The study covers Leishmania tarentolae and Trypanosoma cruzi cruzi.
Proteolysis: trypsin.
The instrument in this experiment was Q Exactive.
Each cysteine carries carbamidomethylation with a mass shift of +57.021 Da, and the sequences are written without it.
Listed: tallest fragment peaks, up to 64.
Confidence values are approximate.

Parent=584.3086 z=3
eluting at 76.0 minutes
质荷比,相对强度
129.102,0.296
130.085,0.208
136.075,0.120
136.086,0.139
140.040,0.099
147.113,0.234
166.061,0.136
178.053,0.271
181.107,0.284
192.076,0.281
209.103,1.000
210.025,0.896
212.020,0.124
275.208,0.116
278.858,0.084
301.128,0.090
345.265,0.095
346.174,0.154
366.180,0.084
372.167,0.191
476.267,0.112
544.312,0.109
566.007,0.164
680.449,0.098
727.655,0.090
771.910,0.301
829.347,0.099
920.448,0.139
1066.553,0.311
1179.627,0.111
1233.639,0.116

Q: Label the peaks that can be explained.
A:
* 147.113 = y1
* 275.208 = y2
* 476.267 = y7(2+)
* 1066.553 = y8
* 1179.627 = y9
* 771.910 = y12(2+)
* 209.103 = b2
* 372.167 = b3
* 129.102 = y1-H2O
* 130.085 = y1-NH3
* 181.107 = a2
* 301.128 = int. HY
* 136.075 = immonium Y

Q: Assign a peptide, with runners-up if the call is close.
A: AHYSLIDYDRIEKK, 0.99